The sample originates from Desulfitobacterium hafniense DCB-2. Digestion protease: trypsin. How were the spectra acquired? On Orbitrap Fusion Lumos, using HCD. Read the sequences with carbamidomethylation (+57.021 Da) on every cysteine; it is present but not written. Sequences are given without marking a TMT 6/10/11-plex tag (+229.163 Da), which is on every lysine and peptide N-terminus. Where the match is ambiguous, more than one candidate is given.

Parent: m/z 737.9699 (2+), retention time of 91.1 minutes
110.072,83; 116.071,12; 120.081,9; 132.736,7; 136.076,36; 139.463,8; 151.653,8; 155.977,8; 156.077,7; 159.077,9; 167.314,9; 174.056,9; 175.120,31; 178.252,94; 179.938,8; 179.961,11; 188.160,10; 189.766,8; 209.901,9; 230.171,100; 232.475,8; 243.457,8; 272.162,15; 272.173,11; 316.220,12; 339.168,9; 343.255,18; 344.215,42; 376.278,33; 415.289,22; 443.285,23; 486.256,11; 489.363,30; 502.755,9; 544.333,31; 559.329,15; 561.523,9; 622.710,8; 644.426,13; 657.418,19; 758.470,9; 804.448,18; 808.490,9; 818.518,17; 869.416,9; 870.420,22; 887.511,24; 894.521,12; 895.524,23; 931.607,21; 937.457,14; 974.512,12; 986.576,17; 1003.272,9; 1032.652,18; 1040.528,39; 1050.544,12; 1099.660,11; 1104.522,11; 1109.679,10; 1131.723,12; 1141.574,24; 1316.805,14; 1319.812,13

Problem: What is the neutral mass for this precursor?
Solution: The neutral mass is 1473.925 Da, from (m/z − 1.00728) × 2.

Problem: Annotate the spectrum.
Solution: 230.17 intact tag | 316.22 a1 | 344.22 b1 | 376.28 y1 | 415.29 a2 | 443.29 b2 | 489.36 y2 | 544.33 b3 | 657.42 b4 | 758.47 b5 | 818.52 y5 | 887.51 b6 | 931.61 y6 | 986.58 b7 | 1032.65 y7 | 1099.66 b8 | 1131.72 y8

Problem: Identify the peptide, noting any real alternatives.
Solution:
1. NVTITEVIK	confident, 99%

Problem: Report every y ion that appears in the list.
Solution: y1, y2, y5, y6, y7 and y8.

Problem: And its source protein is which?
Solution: site-specific DNA-methyltransferase (adenine-specific) (Dhaf_3954, B8FSH9), residues 148 to 156.

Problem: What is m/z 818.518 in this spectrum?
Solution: Identity of m/z 818.518: y5 - the last 5 residues (TEVIK), charge 1+.

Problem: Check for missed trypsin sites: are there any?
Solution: Zero missed sites.